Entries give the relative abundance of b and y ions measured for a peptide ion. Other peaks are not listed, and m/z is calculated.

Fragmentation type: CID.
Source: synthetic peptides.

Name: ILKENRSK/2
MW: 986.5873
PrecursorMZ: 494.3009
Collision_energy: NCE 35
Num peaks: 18
147.113 1 y1
227.175 10 b2
234.145 2 y2
317.169 8 y5 2+
355.270 4 b3
377.732 2 b6 2+
381.217 100 y6 2+
390.246 2 y3
421.248 4 b7 2+
437.759 64 y7 2+
484.313 22 b4
504.289 21 y4
598.356 3 b5
633.331 62 y5
754.457 4 b6
761.426 57 y6
841.489 5 b7
874.510 3 y7

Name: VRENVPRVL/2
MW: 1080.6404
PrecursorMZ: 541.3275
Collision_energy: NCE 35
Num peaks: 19
231.170 2 y2
256.177 8 b2
299.669 1 b5 2+
348.195 1 b6 2+
349.221 1 y6 2+
385.219 5 b3
387.271 3 y3
426.246 59 b7 2+
475.780 14 b8 2+
484.324 100 y4
491.793 5 y8 2+
499.262 7 b4
583.393 7 y5
598.331 25 b5
695.383 1 b6
697.436 18 y6
826.478 24 y7
851.485 1 b7
982.579 1 y8

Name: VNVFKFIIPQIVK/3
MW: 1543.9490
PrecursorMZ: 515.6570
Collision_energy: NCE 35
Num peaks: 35
147.113 1 y1
180.136 1 y3 2+
214.119 9 b2
244.166 1 y4 2+
246.181 1 y2
292.692 1 y5 2+
313.187 5 b3
349.234 1 y6 2+
359.265 1 y3
405.776 1 y7 2+
460.255 4 b4
479.310 1 y8 2+
481.297 10 b8 2+
487.324 1 y4
529.823 1 b9 2+
543.358 1 y9 2+
584.377 100 y5
588.350 2 b5
593.853 1 b10 2+
616.892 15 y10 2+
650.395 3 b11 2+
666.426 36 y11 2+
697.461 11 y6
699.929 1 b12 2+
723.448 11 y12 2+
735.419 4 b6
810.545 1 y7
848.503 25 b7
957.613 1 y8
961.587 8 b8
1058.640 1 b9
1085.708 1 y9
1186.698 1 b10
1232.776 1 y10
1299.782 1 b11

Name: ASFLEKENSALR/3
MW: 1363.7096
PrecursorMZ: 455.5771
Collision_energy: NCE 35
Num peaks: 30
159.076 8 b2
175.119 2 y1
180.124 1 y3 2+
223.640 1 y4 2+
280.661 2 y5 2+
288.203 16 y2
306.145 5 b3
345.182 1 y6 2+
359.240 6 y3
403.208 60 b7 2+
409.230 7 y7 2+
419.229 7 b4
446.272 35 y4
460.230 1 b8 2+
473.751 36 y8 2+
503.746 3 b9 2+
530.293 38 y9 2+
539.264 1 b10 2+
548.271 3 b5
560.315 4 y5
595.806 5 b11 2+
603.828 100 y10 2+
647.344 12 y11 2+
676.366 1 b6
689.358 1 y6
805.409 1 b7
817.453 1 y7
919.452 1 b8
946.495 1 y8
1006.484 1 b9

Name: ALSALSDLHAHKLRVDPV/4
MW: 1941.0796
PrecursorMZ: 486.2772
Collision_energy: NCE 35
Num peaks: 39
185.128 4 b2
215.139 2 y2
272.160 1 b3
276.176 1 y7 3+
321.863 1 y8 3+
330.166 1 y3
343.198 1 b4
372.865 1 b11 3+
391.228 1 y10 3+
413.761 1 y7 2+
428.923 13 y11 3+
429.234 13 y4
454.745 1 b9 2+
456.282 1 b5
467.265 4 y12 3+
490.264 1 b10 2+
496.276 2 y13 3+
505.291 1 b14 3+
517.809 1 y9 2+
533.970 9 y14 3+
538.314 1 b15 3+
543.314 1 b6
557.649 5 y15 3+
558.793 1 b11 2+
576.657 2 b16 3+
585.336 1 y5
586.660 100 y16 3+
609.008 1 b17 3+
624.355 2 y17 3+
658.341 1 b7
679.383 1 b13 2+
698.420 1 y6
700.394 1 y12 2+
743.910 1 y13 2+
757.434 1 b14 2+
771.425 1 b8
800.452 1 y14 2+
826.515 1 y7
963.573 1 y8

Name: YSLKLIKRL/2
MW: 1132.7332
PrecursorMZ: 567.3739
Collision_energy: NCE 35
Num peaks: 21
251.103 7 b2
265.195 1 y4 2+
288.203 11 y2
303.186 2 b5 2+
321.737 1 y5 2+
364.187 2 b3
385.784 20 y6 2+
416.298 25 y3
442.326 39 y7 2+
485.842 35 y8 2+
492.282 10 b4
501.827 41 b8 2+
529.382 58 y4
605.366 20 b5
642.466 100 y5
718.450 13 b6
770.561 32 y6
846.545 3 b7
883.645 8 y7
970.677 1 y8
1002.646 1 b8

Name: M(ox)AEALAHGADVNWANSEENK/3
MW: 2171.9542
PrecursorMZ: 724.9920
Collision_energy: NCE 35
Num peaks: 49
219.080 4 b2
260.124 3 y4 2+
261.156 9 y2
348.122 9 b3
360.662 3 y6 2+
390.198 12 y3
396.180 3 y7 2+
399.184 7 b8 2+
419.159 11 b4
434.703 10 b9 2+
489.220 10 y8 2+
492.216 30 b10 2+
519.241 11 y4
532.244 18 b5
541.750 23 b11 2+
546.241 24 y9 2+
595.775 18 y10 2+
598.772 73 b12 2+
603.281 17 b6
606.273 23 y5
653.289 12 y11 2+
688.807 21 y12 2+
691.812 96 b13 2+
717.318 7 y13 2+
720.316 3 y6
740.340 7 b7
784.352 17 b15 2+
791.353 100 y7
797.361 3 b8
821.366 14 y15 2+
827.868 11 b16 2+
868.398 14 b9
877.908 9 y16 2+
892.389 27 b17 2+
913.427 42 y17 2+
956.910 12 b18 2+
977.432 77 y8
977.948 77 y18 2+
983.425 18 b10
1013.467 24 y19 2+
1013.932 24 b19 2+
1082.494 26 b11
1091.475 33 y9
1190.544 4 y10
1196.536 29 b12
1305.571 3 y11
1382.616 1 b13
1433.629 1 y13
1453.653 2 b14

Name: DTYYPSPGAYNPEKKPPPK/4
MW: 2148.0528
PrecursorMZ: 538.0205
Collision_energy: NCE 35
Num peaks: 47
171.113 1 y3 2+
189.460 5 y5 3+
217.082 10 b2
219.639 1 y4 2+
232.159 1 y6 3+
244.166 1 y2
275.173 1 y7 3+
283.687 1 y5 2+
307.524 1 y8 3+
341.218 4 y3
345.538 1 y9 3+
347.734 1 y6 2+
380.145 4 b3
399.892 1 y10 3+
412.255 1 y7 2+
423.571 1 y11 3+
438.271 2 y4
442.579 1 y12 3+
474.930 100 y13 3+
503.940 3 y14 3+
517.803 1 y9 2+
543.209 2 b4
566.366 1 y5
571.270 1 b15 3+
590.646 69 y16 3+
599.335 2 y10 2+
603.621 1 b16 3+
634.854 3 y11 2+
640.261 4 b5
645.000 1 y17 3+
663.364 13 y12 2+
668.323 2 b18 3+
678.683 1 y18 3+
694.461 1 y6
711.891 71 y13 2+
727.293 5 b6
755.407 5 y14 2+
803.933 42 y15 2+
824.346 1 b7
881.368 1 b8
885.465 1 y16 2+
920.556 1 y8
952.405 1 b9
953.455 1 b17 2+
1017.520 1 y18 2+
1229.511 1 b11
1268.700 1 y11

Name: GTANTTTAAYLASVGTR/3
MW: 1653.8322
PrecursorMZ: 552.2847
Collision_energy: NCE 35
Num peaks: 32
159.076 4 b2
167.098 1 y3 2+
175.119 12 y1
230.114 2 b3
260.148 2 y5 2+
276.167 13 y2
295.666 9 y6 2+
333.188 100 y3
344.156 9 b4
352.208 8 y7 2+
432.257 37 y4
433.740 13 y8 2+
445.204 13 b5
469.259 7 y9 2+
504.777 11 y10 2+
519.289 88 y5
546.252 6 b6
590.326 64 y6
647.299 26 b7
656.349 14 y13 2+
703.410 15 y7
718.337 21 b8
748.889 75 y15 2+
789.374 20 b9
799.413 2 y16 2+
866.473 5 y8
937.510 1 y9
952.437 39 b10
1008.547 1 y10
1065.521 13 b11
1136.558 3 b12
1223.590 2 b13

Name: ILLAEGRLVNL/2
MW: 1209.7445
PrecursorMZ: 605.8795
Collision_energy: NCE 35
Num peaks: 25
227.175 17 b2
246.145 32 y2
340.259 10 b3
345.213 5 y3
377.235 1 b7 2+
411.297 8 b4
433.777 4 b8 2+
436.253 1 y8 2+
458.297 4 y4
483.311 7 b9 2+
492.795 24 y9 2+
540.332 62 b10 2+
540.339 62 b5
549.338 5 y10 2+
597.361 15 b6
614.398 2 y5
671.420 28 y6
753.462 6 b7
800.462 23 y7
866.546 16 b8
871.500 27 y8
965.614 100 b9
984.584 31 y9
1079.657 3 b10
1097.668 1 y10

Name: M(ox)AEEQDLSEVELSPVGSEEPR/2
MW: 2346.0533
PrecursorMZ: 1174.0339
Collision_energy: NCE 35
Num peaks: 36
348.122 1 b3
401.214 2 y3
477.165 1 b4
530.257 2 y4
600.299 1 y11 2+
605.224 1 b5
617.289 4 y5
674.310 18 y6
714.354 1 y13 2+
720.250 3 b6
773.379 2 y7
814.412 1 y15 2+
833.335 7 b7
870.432 89 y8
920.367 5 b8
957.464 100 y9
1000.476 1 y18 2+
1049.409 8 b9
1064.998 1 y19 2+
1070.548 23 y10
1148.478 25 b10
1199.590 48 y11
1277.520 14 b11
1298.659 16 y12
1390.604 41 b12
1427.701 9 y13
1477.636 35 b13
1514.733 14 y14
1574.689 1 b14
1627.817 4 y15
1673.757 6 b15
1730.779 2 b16
1742.844 5 y16
1817.811 1 b17
1870.903 1 y17
1946.854 2 b18

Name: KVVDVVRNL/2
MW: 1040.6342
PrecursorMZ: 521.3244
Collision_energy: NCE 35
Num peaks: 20
228.171 9 b2
246.145 2 y2
251.161 1 y4 2+
271.171 1 b5 2+
327.239 8 b3
358.208 1 y6 2+
398.756 10 b7 2+
402.246 14 y3
407.743 6 y7 2+
442.266 33 b4
455.777 35 b8 2+
501.314 27 y4
541.334 10 b5
600.383 41 y5
640.403 6 b6
715.410 41 y6
796.504 6 b7
814.478 100 y7
910.547 5 b8
913.547 53 y8